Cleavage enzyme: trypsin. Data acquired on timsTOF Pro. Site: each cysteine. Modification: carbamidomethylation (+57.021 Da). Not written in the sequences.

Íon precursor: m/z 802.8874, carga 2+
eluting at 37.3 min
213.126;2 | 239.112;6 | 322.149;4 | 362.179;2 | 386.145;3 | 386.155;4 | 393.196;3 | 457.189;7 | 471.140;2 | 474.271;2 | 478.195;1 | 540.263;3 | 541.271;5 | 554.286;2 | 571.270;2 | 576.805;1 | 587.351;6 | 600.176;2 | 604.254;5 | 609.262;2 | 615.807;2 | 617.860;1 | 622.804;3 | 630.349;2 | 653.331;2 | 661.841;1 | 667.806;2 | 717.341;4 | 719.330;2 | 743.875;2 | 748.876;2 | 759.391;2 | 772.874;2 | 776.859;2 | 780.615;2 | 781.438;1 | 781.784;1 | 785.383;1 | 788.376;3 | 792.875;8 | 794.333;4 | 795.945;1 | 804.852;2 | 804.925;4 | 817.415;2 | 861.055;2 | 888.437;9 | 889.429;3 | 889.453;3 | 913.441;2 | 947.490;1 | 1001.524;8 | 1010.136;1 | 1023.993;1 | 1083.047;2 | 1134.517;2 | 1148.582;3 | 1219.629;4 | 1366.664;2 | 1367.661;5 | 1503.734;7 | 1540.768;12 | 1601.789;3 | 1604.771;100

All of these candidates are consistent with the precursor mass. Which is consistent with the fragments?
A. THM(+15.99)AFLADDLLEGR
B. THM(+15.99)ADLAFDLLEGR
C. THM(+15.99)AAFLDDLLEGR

Answer: A
The matched b and y ions number 16 for A, 10 for B and 12 for C.

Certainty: very high, 99%
What each peak is: 1604.771: precursor, 888.437: y8, 1001.524: y9, 1503.734: y13, 457.189: b4, 587.351: y5, 239.112: b2, 604.254: b5, 717.341: b6, 322.149: b3-64, 1219.629: y11, 788.376: b7, 386.145: b3, 622.804: b11^2, 1148.582: y10, 817.415: y7, 474.271: y4, 1366.664: y12